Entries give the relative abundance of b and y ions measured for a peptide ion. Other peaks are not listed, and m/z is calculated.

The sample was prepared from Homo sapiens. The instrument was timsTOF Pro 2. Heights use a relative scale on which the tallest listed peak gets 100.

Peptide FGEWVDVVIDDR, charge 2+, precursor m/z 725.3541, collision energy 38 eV
334.140 100 b3
518.257 67 y4
520.219 51 b4
617.325 64 y5
619.287 84 b5
716.394 65 y6
734.314 60 b6
831.421 53 y7
833.383 43 b7
930.489 71 y8
932.451 38 b8
1116.568 42 y9
1275.589 53 b11
1302.632 47 y11

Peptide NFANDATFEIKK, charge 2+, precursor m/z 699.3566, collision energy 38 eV
262.119 50 b2
275.208 64 y2
333.156 54 b3
388.292 34 y3
562.226 66 b5
633.263 42 b6
664.403 59 y5
734.310 45 b7
765.451 9 y6
836.488 43 y7
881.379 7 b8
951.515 23 y8
1010.421 36 b9
1065.557 100 y9
1123.505 36 b10
1136.595 93 y10
1283.663 23 y11

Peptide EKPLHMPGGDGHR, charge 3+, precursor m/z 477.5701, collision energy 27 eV
348.165 85 y7(2+)
368.694 100 b6(2+)
369.199 69 y3
482.214 98 y9(2+)
541.248 16 y5
560.266 71 b11(2+)
587.283 66 y11(2+)
598.269 60 y6
605.341 18 b5
695.322 68 y7
736.381 41 b6
826.362 69 y8
947.477 8 b9
963.421 45 y9
1076.505 67 y10

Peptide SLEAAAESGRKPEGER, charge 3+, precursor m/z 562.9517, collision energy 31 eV
201.123 24 b2
330.166 28 b3
401.203 20 b4
464.752 18 y8(2+)
472.240 21 b5
490.226 36 y4
508.268 36 y9(2+)
572.789 42 y10(2+)
587.278 29 y5
608.307 47 y11(2+)
643.826 35 y12(2+)
672.320 14 b7
679.345 46 y13(2+)
743.866 100 y14(2+)
800.408 29 y15(2+)
1100.569 26 b11

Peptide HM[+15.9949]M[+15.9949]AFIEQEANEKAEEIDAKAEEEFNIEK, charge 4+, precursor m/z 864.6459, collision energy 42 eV
276.155 56 y2
285.102 46 b2
446.688 73 b7(2+)
503.174 41 b4
575.239 63 b9(2+)
610.757 70 b10(2+)
618.809 80 y10(2+)
650.242 57 b5
650.351 62 y5
654.328 76 y11(2+)
667.779 43 b11(2+)
732.300 5 b12(2+)
763.327 34 b6
768.383 5 y13(2+)
779.393 37 y6
796.348 48 b13(2+)
832.904 61 y14(2+)
892.369 41 b7
896.387 40 b15(2+)
897.426 30 y15(2+)
908.436 25 y7
932.944 55 y16(2+)
960.909 60 b16(2+)
996.992 42 y17(2+)
1017.451 18 b17(2+)
1020.428 23 b8
1037.479 45 y8
1074.964 25 b18(2+)
1108.516 49 y9
1110.483 100 b19(2+)
1118.534 60 y19(2+)
1149.470 12 b9
1154.053 35 y20(2+)
1174.530 38 b20(2+)
1282.604 42 y22(2+)
1334.550 5 b11
1347.125 29 y23(2+)
1535.759 31 y13
1662.725 24 b14

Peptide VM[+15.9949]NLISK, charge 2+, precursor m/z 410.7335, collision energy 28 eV
234.145 74 y2
247.111 64 b2
347.229 69 y3
361.154 81 b3
460.313 66 y4
474.238 58 b4
574.356 100 y5
674.354 18 b6
721.391 69 y6

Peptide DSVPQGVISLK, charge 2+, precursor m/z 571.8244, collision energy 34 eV
347.229 26 y3
460.313 56 y4
616.403 70 y6
744.461 26 y7
841.514 100 y8
940.583 18 y9
1027.615 12 y10